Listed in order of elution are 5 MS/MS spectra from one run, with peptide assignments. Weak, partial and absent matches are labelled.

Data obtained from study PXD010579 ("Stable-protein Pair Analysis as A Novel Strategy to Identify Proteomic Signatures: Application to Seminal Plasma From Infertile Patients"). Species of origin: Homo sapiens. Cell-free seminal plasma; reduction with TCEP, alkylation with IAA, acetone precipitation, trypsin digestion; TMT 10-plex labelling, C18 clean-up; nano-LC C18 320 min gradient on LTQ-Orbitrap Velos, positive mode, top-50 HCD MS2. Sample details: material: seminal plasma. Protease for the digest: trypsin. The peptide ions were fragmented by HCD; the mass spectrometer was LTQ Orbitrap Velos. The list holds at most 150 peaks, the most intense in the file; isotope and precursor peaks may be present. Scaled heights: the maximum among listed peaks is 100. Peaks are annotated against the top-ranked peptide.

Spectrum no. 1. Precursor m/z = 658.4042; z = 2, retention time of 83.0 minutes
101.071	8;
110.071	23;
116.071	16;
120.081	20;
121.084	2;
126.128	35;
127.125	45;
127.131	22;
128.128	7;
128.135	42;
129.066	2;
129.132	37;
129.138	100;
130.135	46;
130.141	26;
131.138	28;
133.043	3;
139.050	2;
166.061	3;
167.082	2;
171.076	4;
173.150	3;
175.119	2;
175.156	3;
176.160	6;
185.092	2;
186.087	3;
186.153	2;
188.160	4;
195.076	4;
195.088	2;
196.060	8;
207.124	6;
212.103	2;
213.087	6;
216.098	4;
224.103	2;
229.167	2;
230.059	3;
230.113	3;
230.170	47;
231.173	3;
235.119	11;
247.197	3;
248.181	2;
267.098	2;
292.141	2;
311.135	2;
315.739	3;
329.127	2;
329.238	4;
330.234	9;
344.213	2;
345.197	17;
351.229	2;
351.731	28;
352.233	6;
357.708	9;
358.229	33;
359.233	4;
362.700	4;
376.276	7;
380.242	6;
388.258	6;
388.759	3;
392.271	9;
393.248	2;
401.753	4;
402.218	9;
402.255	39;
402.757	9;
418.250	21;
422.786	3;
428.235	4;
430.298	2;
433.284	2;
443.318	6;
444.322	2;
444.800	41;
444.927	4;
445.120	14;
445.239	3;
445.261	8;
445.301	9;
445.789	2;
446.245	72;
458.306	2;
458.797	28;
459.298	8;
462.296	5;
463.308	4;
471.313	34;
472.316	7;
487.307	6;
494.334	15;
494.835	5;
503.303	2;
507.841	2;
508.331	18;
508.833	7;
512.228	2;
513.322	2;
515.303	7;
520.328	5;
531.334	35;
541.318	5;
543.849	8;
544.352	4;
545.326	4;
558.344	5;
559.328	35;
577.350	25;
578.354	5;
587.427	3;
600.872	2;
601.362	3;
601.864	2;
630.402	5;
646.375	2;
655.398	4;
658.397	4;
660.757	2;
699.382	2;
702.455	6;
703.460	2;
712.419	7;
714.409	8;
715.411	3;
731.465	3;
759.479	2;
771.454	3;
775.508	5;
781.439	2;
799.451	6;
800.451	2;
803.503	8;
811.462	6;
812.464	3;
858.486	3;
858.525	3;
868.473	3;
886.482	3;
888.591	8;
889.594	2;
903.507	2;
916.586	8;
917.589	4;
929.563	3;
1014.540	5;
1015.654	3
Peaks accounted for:
| m/z | ion |
|---|---|
| 116.071 | y1 +P |
| 230.113 | y2 +N |
| 587.427 | b1 +(+229.16)-K(+229.16) |
| 702.455 | b2 +D |
| 803.503 | b3 +T |
| 916.586 | b4 +I |
| 458.797 | b4++ |
| 1015.654 | b5 +V |
| 508.331 | b5++ |
| 543.849 | b6++ +A |
| 600.872 | b7++ +N |
| 212.103 | y2-H2O |
| 213.087 | y2-NH3 |
| 775.508 | a3 |
| 888.591 | a4 |
| 230.170 | tag ion |
| 126.128 | reporter |
| 127.125 | reporter |
| 127.131 | reporter |
| 128.128 | reporter |
| 128.135 | reporter |
| 129.132 | reporter |
| 129.138 | reporter |
| 130.135 | reporter |
| 130.141 | reporter |
| 131.138 | reporter |
| 231.173 | tag ion isotope |
| 459.298 | b4++ isotope |
| 508.833 | b5++ isotope |
| 544.352 | b6++ isotope |
| 703.460 | b2 isotope |
| 889.594 | a4 isotope |
| 917.589 | b4 isotope |
Assignment: (+229.16)-K(+229.16)DTIVANP 0.85
Calculated monoisotopic mass: 1314.7913 Da | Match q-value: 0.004 | Organism: Homo sapiens

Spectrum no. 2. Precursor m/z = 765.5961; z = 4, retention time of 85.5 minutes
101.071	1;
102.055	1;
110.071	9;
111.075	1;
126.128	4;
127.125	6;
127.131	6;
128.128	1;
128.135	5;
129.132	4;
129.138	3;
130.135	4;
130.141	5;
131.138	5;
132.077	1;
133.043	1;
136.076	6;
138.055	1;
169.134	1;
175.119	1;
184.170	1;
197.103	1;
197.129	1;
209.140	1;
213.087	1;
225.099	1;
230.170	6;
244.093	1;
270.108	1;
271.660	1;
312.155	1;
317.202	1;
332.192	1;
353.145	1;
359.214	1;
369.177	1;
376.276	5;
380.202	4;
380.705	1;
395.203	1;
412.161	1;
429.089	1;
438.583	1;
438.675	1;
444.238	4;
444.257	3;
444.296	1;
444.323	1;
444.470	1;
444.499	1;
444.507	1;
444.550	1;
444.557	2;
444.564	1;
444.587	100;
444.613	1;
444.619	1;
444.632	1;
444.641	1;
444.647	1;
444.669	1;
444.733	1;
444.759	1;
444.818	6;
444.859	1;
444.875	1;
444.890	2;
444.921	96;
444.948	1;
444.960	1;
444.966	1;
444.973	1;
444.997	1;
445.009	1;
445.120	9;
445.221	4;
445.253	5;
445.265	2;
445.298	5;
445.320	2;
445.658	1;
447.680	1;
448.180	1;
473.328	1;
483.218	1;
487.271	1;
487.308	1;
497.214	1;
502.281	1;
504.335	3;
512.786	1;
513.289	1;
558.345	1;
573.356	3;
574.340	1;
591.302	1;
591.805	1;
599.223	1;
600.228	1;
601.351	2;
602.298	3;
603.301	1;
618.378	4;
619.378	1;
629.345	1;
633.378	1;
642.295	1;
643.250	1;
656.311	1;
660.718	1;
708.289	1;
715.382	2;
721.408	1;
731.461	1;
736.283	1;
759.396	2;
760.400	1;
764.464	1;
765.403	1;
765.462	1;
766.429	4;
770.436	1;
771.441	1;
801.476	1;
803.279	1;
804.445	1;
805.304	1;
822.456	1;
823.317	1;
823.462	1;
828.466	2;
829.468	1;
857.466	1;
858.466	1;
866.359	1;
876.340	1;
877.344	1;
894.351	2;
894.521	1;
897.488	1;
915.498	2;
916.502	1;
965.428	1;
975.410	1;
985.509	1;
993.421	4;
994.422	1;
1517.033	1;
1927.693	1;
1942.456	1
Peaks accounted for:
| m/z | ion |
|---|---|
| 376.276 | y1 +K(+229.16) |
| 504.335 | y2 +Q |
| 618.378 | y3 +N |
| 731.461 | y4 +L |
| 894.521 | y5 +Y |
| 599.223 | b5 |
| 736.283 | b6 +H |
| 823.317 | b7 +S |
| 412.161 | b7++ |
| 894.351 | b8 +A |
| 447.680 | b8++ |
| 993.421 | b9 +V |
| 497.214 | b9++ |
| 487.308 | y2-NH3 |
| 601.351 | y3-NH3 |
| 805.304 | b7-H2O |
| 876.340 | b8-H2O |
| 438.675 | b8-H2O++ |
| 975.410 | b9-H2O |
| 708.289 | a6 |
| 866.359 | a8 |
| 965.428 | a9 |
| 101.071 | imm Q |
| 102.055 | imm E |
| 110.071 | imm H |
| 133.043 | imm C(cam) |
| 136.076 | imm Y |
| 230.170 | tag ion |
| 126.128 | reporter |
| 127.125 | reporter |
| 127.131 | reporter |
| 128.128 | reporter |
| 128.135 | reporter |
| 129.132 | reporter |
| 129.138 | reporter |
| 130.135 | reporter |
| 130.141 | reporter |
| 131.138 | reporter |
| 111.075 | imm H isotope |
| 448.180 | b8++ isotope |
| 600.228 | b5 isotope |
| 619.378 | y3 isotope |
| 877.344 | b8-H2O isotope |
| 994.422 | b9 isotope |
Assignment: ATEC(+57.02)HHSAVPVDGC(+57.02)NC(+57.02)PDGTYLNQK(+229.16) 0.90
Calculated monoisotopic mass: 3058.3534 Da | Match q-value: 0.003 | Organism: Homo sapiens

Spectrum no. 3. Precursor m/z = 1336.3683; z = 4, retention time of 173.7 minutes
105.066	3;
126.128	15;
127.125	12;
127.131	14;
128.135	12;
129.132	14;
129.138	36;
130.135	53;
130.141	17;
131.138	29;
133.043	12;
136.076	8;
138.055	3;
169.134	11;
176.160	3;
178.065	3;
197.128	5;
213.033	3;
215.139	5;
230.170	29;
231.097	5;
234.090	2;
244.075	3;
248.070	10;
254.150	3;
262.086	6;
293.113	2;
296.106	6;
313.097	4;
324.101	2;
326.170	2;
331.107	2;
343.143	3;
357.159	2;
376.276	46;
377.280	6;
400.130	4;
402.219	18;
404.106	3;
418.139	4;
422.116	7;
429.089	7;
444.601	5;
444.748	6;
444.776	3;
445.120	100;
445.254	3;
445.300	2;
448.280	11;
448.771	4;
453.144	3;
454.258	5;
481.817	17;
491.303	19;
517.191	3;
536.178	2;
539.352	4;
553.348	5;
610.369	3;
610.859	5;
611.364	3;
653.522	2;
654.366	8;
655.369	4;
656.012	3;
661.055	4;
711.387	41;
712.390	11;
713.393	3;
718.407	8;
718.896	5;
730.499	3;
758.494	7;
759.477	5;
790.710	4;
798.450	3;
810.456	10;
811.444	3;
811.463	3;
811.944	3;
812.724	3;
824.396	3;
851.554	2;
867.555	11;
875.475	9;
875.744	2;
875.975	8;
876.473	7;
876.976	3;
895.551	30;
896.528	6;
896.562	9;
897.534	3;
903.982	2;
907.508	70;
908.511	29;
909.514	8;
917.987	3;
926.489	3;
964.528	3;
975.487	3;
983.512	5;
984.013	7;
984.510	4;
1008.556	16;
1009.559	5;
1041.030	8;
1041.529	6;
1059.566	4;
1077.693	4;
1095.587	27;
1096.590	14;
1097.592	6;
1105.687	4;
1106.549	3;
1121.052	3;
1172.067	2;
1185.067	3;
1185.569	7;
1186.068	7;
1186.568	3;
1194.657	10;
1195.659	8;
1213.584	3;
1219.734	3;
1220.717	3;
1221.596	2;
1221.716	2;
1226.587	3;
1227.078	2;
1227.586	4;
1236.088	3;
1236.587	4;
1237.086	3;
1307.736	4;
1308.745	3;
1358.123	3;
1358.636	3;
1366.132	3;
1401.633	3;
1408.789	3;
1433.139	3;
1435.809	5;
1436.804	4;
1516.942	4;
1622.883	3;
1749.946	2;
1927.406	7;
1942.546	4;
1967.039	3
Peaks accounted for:
| m/z | ion |
|---|---|
| 376.276 | y1 +K(+229.16) |
| 491.303 | y2 +D |
| 654.366 | y3 +Y |
| 711.387 | y4 +G |
| 810.456 | y5 +V |
| 907.508 | y6 +P |
| 454.258 | y6++ |
| 1008.556 | y7 +T |
| 1095.587 | y8 +S |
| 1194.657 | y9 +V |
| 1307.736 | y10 +L |
| 1408.789 | y11 +T |
| 758.494 | b3 +(+229.16)-GNK(+229.16) |
| 895.551 | b4 +H |
| 448.280 | b4++ |
| 1105.687 | b6 +PI |
| 553.348 | b6++ |
| 1219.734 | b7 +N |
| 610.369 | b7++ |
| 1435.809 | b9 +SE |
| 718.407 | b9++ |
| 811.444 | b10++ +W |
| 1749.946 | b11 +Q |
| 875.475 | b11++ |
| 983.512 | b13++ +TD |
| 656.012 | b13+++ |
| 1185.067 | b16++ +NC(+57.02)E |
| 1366.132 | b19++ +TC(+57.02)T |
| 1226.587 | b17-H2O++ |
| 730.499 | a3 |
| 867.555 | a4 |
| 1077.693 | a6 |
| 169.134 | int PV-CO |
| 197.128 | int PV |
| 215.139 | int TL |
| 231.097 | int ET |
| 234.090 | int TC(+57.02)-CO |
| 244.075 | int TC(+57.02)-H2O |
| 248.070 | int SC(+57.02) |
| 254.150 | int PVG |
| 262.086 | int TC(+57.02) |
| 293.113 | int YE |
| 296.106 | int C(+57.02)Y-CO |
| 324.101 | int C(+57.02)Y |
| 404.106 | int C(+57.02)TC(+57.02)-H2O |
| 422.116 | int C(+57.02)TC(+57.02) |
| 453.144 | int C(+57.02)YE |
| 133.043 | imm C(cam) |
| 136.076 | imm Y |
| 230.170 | tag ion |
| 126.128 | reporter |
| 127.125 | reporter |
| 127.131 | reporter |
| 128.135 | reporter |
| 129.132 | reporter |
| 129.138 | reporter |
| 130.135 | reporter |
| 130.141 | reporter |
| 131.138 | reporter |
| 377.280 | y1 isotope |
| 655.369 | y3 isotope |
| 712.390 | y4 isotope |
| 713.393 | y4 2nd isotope |
| 811.463 | y5 isotope |
| 811.944 | b10++ isotope |
| 875.975 | b11++ isotope |
| 876.473 | b11++ 2nd isotope |
| 876.976 | b11++ 3rd isotope |
| 896.562 | b4 isotope |
| 908.511 | y6 isotope |
| 909.514 | y6 2nd isotope |
| 984.013 | b13++ isotope |
| 984.510 | b13++ 2nd isotope |
| 1009.559 | y7 isotope |
| 1096.590 | y8 isotope |
| 1097.592 | y8 2nd isotope |
| 1185.569 | b16++ isotope |
| 1186.068 | b16++ 2nd isotope |
| 1186.568 | b16++ 3rd isotope |
| 1195.659 | y9 isotope |
| 1308.745 | y10 isotope |
| 1436.804 | b9 isotope |
Assignment: (+229.16)-GNK(+229.16)HPINSEWQTDNC(+57.02)ETC(+57.02)TC(+57.02)YETEISC(+57.02)C(+57.02)TLVSTPVGYDK(+229.16) picked at isotope +1 0.70; or (+229.16)-GNK(+229.16)HPINSEWQTDN(+0.98)C(+57.02)ETC(+57.02)TC(+57.02)YETEISC(+57.02)C(+57.02)TLVSTPVGYDK(+229.16) 0.20
Organism: Homo sapiens

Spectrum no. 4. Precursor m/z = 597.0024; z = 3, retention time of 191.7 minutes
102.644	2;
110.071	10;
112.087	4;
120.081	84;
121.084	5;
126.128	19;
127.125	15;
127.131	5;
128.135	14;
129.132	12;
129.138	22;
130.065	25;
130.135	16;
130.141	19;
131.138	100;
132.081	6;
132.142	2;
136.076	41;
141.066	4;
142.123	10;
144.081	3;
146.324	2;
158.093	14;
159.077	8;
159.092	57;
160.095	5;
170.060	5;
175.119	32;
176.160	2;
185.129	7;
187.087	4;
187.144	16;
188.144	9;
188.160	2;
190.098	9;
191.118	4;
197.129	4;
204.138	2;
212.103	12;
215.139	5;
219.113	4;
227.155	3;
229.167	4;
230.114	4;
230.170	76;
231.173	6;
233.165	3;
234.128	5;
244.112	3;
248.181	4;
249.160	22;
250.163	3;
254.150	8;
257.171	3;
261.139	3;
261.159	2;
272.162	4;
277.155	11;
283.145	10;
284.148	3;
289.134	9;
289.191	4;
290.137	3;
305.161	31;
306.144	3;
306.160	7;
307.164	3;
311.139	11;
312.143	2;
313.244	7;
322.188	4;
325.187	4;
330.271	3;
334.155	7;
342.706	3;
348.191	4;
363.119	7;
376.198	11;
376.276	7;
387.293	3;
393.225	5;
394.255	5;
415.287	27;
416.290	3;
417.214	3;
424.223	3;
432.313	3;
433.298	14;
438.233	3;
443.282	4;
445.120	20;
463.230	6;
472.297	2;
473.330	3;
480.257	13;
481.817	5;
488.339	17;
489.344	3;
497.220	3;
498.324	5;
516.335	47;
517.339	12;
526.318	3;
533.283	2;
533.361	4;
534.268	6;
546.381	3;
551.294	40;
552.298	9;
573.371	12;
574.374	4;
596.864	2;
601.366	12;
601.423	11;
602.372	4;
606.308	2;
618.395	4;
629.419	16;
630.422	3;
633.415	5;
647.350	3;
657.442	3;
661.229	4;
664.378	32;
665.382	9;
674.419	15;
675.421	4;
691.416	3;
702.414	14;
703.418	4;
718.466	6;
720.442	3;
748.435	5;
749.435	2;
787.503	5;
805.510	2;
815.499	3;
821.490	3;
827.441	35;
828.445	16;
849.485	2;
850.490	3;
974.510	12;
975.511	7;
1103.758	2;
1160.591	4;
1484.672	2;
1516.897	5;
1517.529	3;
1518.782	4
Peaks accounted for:
| m/z | ion |
|---|---|
| 175.119 | y1 +R |
| 322.188 | y2 +F |
| 393.225 | y3 +A |
| 480.257 | y4 +S |
| 551.294 | y5 +A |
| 664.378 | y6 +I |
| 827.441 | y7 +Y |
| 974.510 | y8 +F |
| 1160.591 | y9 +W |
| 215.139 | b2 +IT |
| 272.162 | b3 +G |
| 629.419 | b4 +K(+229.16) |
| 815.499 | b5 +W |
| 158.093 | y1-NH3 |
| 305.161 | y2-NH3 |
| 376.198 | y3-NH3 |
| 463.230 | y4-NH3 |
| 533.283 | y5-H2O |
| 534.268 | y5-NH3 |
| 647.350 | y6-NH3 |
| 197.129 | b2-H2O |
| 254.150 | b3-H2O |
| 187.144 | a2 |
| 601.423 | a4 |
| 787.503 | a5 |
| 141.066 | int TG-H2O |
| 159.077 | int TG |
| 185.129 | int IA |
| 191.118 | int AF-CO |
| 212.103 | int ASA-H2O |
| 219.113 | int AF |
| 230.114 | int ASA |
| 249.160 | int YI-CO |
| 277.155 | int YI |
| 283.145 | int FY-CO |
| 306.144 | int SAF |
| 306.160 | int WF-CO |
| 311.139 | int FY |
| 334.155 | int WF |
| 348.191 | int YIA |
| 387.293 | int GK(+229.16)-CO |
| 415.287 | int GK(+229.16) |
| 424.223 | int FYI |
| 497.220 | int WFY |
| 498.324 | int TGK(+229.16)-H2O |
| 516.335 | int TGK(+229.16) |
| 601.366 | int GK(+229.16)W |
| 691.416 | int K(+229.16)WF |
| 702.414 | int TGK(+229.16)W |
| 748.435 | int GK(+229.16)WF |
| 112.087 | imm R-NH3 |
| 120.081 | imm F |
| 136.076 | imm Y |
| 159.092 | imm W |
| 230.170 | tag ion |
| 126.128 | reporter |
| 127.125 | reporter |
| 127.131 | reporter |
| 128.135 | reporter |
| 129.132 | reporter |
| 129.138 | reporter |
| 130.135 | reporter |
| 130.141 | reporter |
| 131.138 | reporter |
| 121.084 | imm F isotope |
| 132.142 | reporter isotope |
| 160.095 | imm W isotope |
| 231.173 | tag ion isotope |
| 250.163 | int YI-CO isotope |
| 284.148 | int FY-CO isotope |
| 307.164 | int WF-CO isotope |
| 312.143 | int FY isotope |
| 416.290 | int GK(+229.16) isotope |
| 517.339 | int TGK(+229.16) isotope |
| 552.298 | y5 isotope |
| 602.372 | int GK(+229.16)W isotope |
| 630.422 | b4 isotope |
| 665.382 | y6 isotope |
| 703.418 | int TGK(+229.16)W isotope |
| 749.435 | int GK(+229.16)WF isotope |
| 828.445 | y7 isotope |
| 975.511 | y8 isotope |
Assignment: ITGK(+229.16)WFYIASAFR 0.99
Calculated monoisotopic mass: 1787.9926 Da | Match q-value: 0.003

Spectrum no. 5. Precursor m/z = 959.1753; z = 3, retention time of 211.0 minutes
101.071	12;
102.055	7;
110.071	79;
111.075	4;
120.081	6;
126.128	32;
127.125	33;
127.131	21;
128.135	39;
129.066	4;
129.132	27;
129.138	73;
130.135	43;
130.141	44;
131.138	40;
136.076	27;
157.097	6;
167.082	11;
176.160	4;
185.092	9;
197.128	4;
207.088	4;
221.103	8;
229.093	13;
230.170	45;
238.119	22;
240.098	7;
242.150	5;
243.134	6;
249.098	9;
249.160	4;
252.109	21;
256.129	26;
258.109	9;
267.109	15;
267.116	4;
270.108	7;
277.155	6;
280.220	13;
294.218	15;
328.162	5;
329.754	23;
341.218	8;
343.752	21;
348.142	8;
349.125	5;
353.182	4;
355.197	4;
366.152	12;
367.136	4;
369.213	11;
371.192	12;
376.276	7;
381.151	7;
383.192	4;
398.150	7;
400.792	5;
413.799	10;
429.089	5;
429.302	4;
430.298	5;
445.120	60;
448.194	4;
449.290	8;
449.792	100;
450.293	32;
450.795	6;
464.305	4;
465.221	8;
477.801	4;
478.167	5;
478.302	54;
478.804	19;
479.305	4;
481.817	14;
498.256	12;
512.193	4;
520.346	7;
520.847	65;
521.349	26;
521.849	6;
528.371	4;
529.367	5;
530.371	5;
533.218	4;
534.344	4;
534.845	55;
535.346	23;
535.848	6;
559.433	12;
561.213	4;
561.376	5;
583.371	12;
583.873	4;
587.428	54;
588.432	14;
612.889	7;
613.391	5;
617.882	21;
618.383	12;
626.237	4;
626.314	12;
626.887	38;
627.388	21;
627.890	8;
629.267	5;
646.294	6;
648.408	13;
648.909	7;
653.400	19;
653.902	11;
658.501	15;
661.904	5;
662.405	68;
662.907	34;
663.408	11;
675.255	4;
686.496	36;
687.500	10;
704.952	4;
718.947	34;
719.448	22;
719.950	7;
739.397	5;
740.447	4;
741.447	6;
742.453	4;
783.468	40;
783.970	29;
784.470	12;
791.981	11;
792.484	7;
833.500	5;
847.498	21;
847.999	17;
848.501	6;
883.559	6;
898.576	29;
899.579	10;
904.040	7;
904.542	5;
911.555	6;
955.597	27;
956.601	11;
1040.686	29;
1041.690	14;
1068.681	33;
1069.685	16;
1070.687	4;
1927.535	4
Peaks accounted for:
| m/z | ion |
|---|---|
| 646.294 | y5 |
| 587.428 | b1 +(+229.16)-K(+229.16) |
| 294.218 | b1++ |
| 686.496 | b2 +V |
| 343.752 | b2++ |
| 898.576 | b4 +PD |
| 449.792 | b4++ |
| 955.597 | b5 +G |
| 478.302 | b5++ |
| 1068.681 | b6 +L |
| 534.845 | b6++ |
| 583.371 | b7++ +P |
| 626.887 | b8++ +S |
| 662.405 | b9++ +A |
| 718.947 | b10++ +L |
| 783.468 | b11++ +E |
| 847.498 | b12++ +Q |
| 904.040 | b13++ +L |
| 629.267 | y5-NH3 |
| 617.882 | b8-H2O++ |
| 653.400 | b9-H2O++ |
| 559.433 | a1 |
| 658.501 | a2 |
| 1040.686 | a6 |
| 157.097 | int PS-CO |
| 167.082 | int PS-H2O |
| 185.092 | int PS |
| 197.128 | int VP |
| 229.093 | int NN |
| 238.119 | int PSA-H2O |
| 240.098 | int EQ-H2O |
| 242.150 | int QL |
| 243.134 | int LE |
| 249.098 | int EH-H2O |
| 249.160 | int LY-CO |
| 252.109 | int HN |
| 256.129 | int PSA |
| 258.109 | int EQ |
| 267.109 | int EH |
| 270.108 | int PDG |
| 277.155 | int LY |
| 328.162 | int NNV |
| 353.182 | int LEQ-H2O |
| 355.197 | int GLPS |
| 366.152 | int HNN |
| 369.213 | int LPSA |
| 371.192 | int LEQ |
| 381.151 | int EHN |
| 383.192 | int PDGL |
| 398.150 | int MEH |
| 465.221 | int HNNV |
| 498.256 | int PSALE |
| 512.193 | int MEHN |
| 561.213 | int YMEH |
| 626.314 | int PSALEQ |
| 101.071 | imm Q |
| 102.055 | imm E |
| 110.071 | imm H |
| 136.076 | imm Y |
| 230.170 | tag ion |
| 126.128 | reporter |
| 127.125 | reporter |
| 127.131 | reporter |
| 128.135 | reporter |
| 129.132 | reporter |
| 129.138 | reporter |
| 130.135 | reporter |
| 130.141 | reporter |
| 131.138 | reporter |
| 111.075 | imm H isotope |
| 450.293 | b4++ isotope |
| 450.795 | b4++ 2nd isotope |
| 478.804 | b5++ isotope |
| 479.305 | b5++ 2nd isotope |
| 535.346 | b6++ isotope |
| 535.848 | b6++ 2nd isotope |
| 583.873 | b7++ isotope |
| 588.432 | b1 isotope |
| 618.383 | b8-H2O++ isotope |
| 627.388 | b8++ isotope |
| 627.890 | b8++ 2nd isotope |
| 653.902 | b9-H2O++ isotope |
| 662.907 | b9++ isotope |
| 663.408 | b9++ 2nd isotope |
| 687.500 | b2 isotope |
| 719.448 | b10++ isotope |
| 719.950 | b10++ 2nd isotope |
| 783.970 | b11++ isotope |
| 784.470 | b11++ 2nd isotope |
| 847.999 | b12++ isotope |
| 848.501 | b12++ 2nd isotope |
| 899.579 | b4 isotope |
| 904.542 | b13++ isotope |
| 956.601 | b5 isotope |
| 1041.690 | a6 isotope |
| 1069.685 | b6 isotope |
| 1070.687 | b6 2nd isotope |
Assignment: (+229.16)-K(+229.16)VPDGLPSALEQLYMEHNNVY 0.99
Calculated monoisotopic mass: 2874.4992 Da | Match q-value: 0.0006 | Organism: Homo sapiens